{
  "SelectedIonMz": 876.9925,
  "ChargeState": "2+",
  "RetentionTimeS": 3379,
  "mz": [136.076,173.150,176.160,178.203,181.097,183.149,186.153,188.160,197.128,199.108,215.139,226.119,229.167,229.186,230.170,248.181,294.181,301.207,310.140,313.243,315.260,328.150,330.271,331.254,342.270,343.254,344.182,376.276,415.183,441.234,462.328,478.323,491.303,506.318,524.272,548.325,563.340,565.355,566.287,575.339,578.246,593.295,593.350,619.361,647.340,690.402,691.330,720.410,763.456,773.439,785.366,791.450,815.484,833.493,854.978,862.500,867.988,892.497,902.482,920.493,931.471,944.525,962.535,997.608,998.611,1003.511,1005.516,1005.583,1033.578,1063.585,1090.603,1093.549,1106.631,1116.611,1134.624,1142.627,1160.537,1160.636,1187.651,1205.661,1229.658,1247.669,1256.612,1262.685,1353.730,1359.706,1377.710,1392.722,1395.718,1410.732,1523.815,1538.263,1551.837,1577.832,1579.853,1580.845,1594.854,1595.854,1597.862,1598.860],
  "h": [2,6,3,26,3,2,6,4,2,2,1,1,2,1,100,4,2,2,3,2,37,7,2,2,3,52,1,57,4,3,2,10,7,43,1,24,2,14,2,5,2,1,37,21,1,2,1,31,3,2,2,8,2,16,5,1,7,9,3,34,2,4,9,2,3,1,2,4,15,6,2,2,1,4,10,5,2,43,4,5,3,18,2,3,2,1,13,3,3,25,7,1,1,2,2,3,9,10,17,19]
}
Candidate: [TMT6plex]-IYSPTEITAGDK[TMT6plex]
Estimated probability: 99%
Close rivals: none
Elemental formula: C73[13C]8H131N15[15N]2O25 | Matched intensity: 80% | Peptide ends: one end was not made by the enzyme
Fragment annotation: 376.276 [y1], 491.303 [y2], 548.325 [y3], 619.361 [y4], 720.410 [y5], 833.493 [y6], 962.535 [y7], 1063.585 [y8], 1160.636 [y9], 1247.669 [y10], 1410.732 [y11], 343.254 [b1], 506.318 [b2], 593.350 [b3], 690.402 [b4], 791.450 [b5], 920.493 [b6], 1033.578 [b7], 1134.624 [b8], 1205.661 [b9], 1262.685 [b10], 1377.710 [b11], 815.484 [y6-H2O], 944.525 [y7-H2O], 1142.627 [y9-H2O], 1229.658 [y10-H2O], 1392.722 [y11-H2O], 575.339 [b3-H2O], 773.439 [b5-H2O], 902.482 [b6-H2O], 1116.611 [b8-H2O], 1187.651 [b9-H2O], 1359.706 [b11-H2O], 315.260 [a1], 478.323 [a2], 565.355 [a3], 763.456 [a5], 892.497 [a6], 1005.583 [a7], 1106.631 [a8], 867.988 [parent-H2O 2+], 181.097 [int(PT-H2O)], 197.128 [int(IT-H2O)], 199.108 [int(PT)], 215.139 [int(IT)], 310.140 [int(PTE-H2O)], 328.150 [int(PTE)], 344.182 [int(TEI)], 415.183 [int(SPTE)], 441.234 [int(PTEI)], 136.076 [imm. Y], 230.170 [whole tag]

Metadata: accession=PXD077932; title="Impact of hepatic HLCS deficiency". The biological material was derived from Mus musculus. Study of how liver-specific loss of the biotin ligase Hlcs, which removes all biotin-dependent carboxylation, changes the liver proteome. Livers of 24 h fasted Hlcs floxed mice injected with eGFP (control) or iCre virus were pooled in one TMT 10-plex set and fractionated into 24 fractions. Recorded for this sample: run type: fraction series; material: liver; genotype: Hlcs floxed; time: 24 h fasted; tmt mix: eGFP-injected control and iCre-injected Hlcs liver knockout; fraction: 5. Proteolytic enzyme: trypsin. Instrument: Orbitrap Fusion Lumos; fragmentation: HCD.